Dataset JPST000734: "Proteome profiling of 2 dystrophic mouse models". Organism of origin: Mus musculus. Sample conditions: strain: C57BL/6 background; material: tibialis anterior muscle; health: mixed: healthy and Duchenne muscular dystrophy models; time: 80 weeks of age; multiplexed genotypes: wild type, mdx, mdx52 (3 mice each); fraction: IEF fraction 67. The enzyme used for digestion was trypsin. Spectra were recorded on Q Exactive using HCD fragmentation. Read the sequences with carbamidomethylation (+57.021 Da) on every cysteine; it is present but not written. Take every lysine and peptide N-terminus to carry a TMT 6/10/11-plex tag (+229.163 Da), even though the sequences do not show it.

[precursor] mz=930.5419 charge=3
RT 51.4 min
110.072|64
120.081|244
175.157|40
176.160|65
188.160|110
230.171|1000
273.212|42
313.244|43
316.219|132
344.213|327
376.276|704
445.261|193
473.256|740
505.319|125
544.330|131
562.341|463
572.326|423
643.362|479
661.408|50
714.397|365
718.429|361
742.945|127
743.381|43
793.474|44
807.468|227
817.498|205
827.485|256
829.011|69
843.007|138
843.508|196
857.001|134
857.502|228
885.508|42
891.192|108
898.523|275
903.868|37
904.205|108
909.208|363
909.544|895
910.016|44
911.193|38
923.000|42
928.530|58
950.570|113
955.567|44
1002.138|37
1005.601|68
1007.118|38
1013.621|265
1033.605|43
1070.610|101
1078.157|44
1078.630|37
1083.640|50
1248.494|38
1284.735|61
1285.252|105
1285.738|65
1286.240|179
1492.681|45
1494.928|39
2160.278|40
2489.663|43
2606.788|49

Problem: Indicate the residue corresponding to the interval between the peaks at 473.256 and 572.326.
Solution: The spacing comes out at 99.070. That corresponds to valine (V), residue mass 99.068.

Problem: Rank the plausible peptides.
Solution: NEVAALTAAGKEVM(ox)IVGVGEK
Conf.: 99%
Also possible: -

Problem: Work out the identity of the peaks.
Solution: 230.17 (intact tag), 316.22 (a1), 344.21 (b1), 376.28 (y1), 445.26 (a2), 473.26 (b2), 505.32 (y2), 544.33 (a3), 562.34 (y3), 572.33 (b3), 643.36 (b4), 661.41 (y4), 714.40 (b5), 718.43 (y5), 742.95 (b11^2), 807.47 (b12^2), 817.50 (y6), 827.49 (b6), 857.00 (b13^2), 857.50 (b13^2 isotope), 909.21 (precursor-CH4SO^3), 909.54 (precursor-CH4SO^3 isotope), 928.53 (b7), 1013.62 (y8-CH4SO), 1070.61 (b9)